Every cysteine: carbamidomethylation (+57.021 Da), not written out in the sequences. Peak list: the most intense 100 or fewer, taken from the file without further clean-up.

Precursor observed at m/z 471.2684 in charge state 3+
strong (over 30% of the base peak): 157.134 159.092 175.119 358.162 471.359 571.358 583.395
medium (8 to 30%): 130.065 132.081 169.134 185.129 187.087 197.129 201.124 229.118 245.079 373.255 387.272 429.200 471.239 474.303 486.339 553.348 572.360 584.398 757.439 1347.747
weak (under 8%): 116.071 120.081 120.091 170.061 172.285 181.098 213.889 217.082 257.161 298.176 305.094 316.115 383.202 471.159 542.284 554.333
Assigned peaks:
157.134 → a2
159.092 → imm. W
175.119 → y1
185.129 → b2
201.124 → int. TV
217.082 → int. DE-CO
229.118 → int. LD
245.079 → int. DE
257.161 → y2-NH3
298.176 → int. PTV
358.162 → int. LDE
373.255 → y3
474.303 → y4
542.284 → b5
553.348 → y5-H2O
554.333 → y5-NH3
571.358 → y5
572.360 → y5 isotope
757.439 → y6
Top candidate: ALLDEIWPTVVR
ID confidence: probable, 90%
Alternatives: nothing close
Modifications: none
Precursor error: -2.6 ppm
Bonds covered: 7 of 11
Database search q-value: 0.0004
Source protein: Carrier domain-containing protein (SMACR_07671, A0A8S9A141)
Species: Sordaria macrospora
Measured neutral mass: 1410.783 Da
Residues whose order the peaks leave open: A1-L2, L3-E5

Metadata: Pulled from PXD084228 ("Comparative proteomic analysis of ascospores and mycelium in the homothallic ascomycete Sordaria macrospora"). Species sampled: Sordaria macrospora. The sample: genotype: wild type; medium: SWG medium. Protein digestion was performed with trypsin. Spectra from Q Exactive HF, fragmentation method HCD.